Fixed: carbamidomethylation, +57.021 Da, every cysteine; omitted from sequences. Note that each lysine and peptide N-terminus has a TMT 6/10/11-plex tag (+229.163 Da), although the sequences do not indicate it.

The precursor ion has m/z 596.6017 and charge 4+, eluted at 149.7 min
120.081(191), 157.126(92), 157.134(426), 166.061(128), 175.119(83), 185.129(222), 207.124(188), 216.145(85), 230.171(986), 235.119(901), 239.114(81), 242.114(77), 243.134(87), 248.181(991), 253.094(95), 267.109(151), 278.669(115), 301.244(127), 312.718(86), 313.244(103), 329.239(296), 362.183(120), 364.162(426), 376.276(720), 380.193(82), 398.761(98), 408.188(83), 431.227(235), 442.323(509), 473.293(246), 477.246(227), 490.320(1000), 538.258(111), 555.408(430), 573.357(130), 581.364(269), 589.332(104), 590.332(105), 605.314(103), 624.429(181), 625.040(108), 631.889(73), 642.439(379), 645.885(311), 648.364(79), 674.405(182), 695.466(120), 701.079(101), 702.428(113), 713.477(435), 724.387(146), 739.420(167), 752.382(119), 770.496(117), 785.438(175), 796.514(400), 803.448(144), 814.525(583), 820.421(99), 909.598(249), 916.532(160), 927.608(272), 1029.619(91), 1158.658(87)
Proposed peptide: VLISATLPHEILEM[+15.9949]TNK (prob. 0.90)
PTMs: oxidation on M14
Elemental formula: C101[13C]8H185N23[15N]2O31S
Monoisotopic mass: 2382.3598 Da
Share of listed intensity explained: 71%
Backbone bonds with an ion: 12 of 16
Organism: Homo sapiens
Specificity: one end was not made by the enzyme
Fragment ions:
376.28: y1+
490.32: y2+
785.44: y11++
329.24: b1+
442.32: b2+
555.41: b3+
642.44: b4+
713.48: b5+
814.53: b6+
927.61: b7+
581.36: b9++
645.89: b10++
702.43: b11++
473.29: y2-NH3+
573.36: y3-H2O+
674.41: y4-CH4SO+
803.45: y5-CH4SO+
916.53: y6-CH4SO+
1029.62: y7-CH4SO+
1158.66: y8-CH4SO+
624.43: b4-H2O+
695.47: b5-H2O+
796.51: b6-H2O+
909.60: b7-H2O+
301.24: a1+
207.12: internal PH-CO
235.12: internal PH
239.11: internal HE-CO
243.13: internal EI
267.11: internal HE
362.18: internal HEI-H2O
364.16: internal PHE
380.19: internal HEI
477.25: internal LPHE
590.33: internal PHEIL
230.17: intact tag

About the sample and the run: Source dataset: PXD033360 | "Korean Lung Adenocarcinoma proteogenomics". The sample comes from Homo sapiens. Sample details: material: lung tissue; clinical group: never-smoker lung adenocarcinoma without EGFR or ALK alteration; extract: tryptic peptides, high-pH reversed-phase fraction, global proteome; fraction: 24. The sample was digested using trypsin. Mass spectrometer Q Exactive, fragmentation HCD.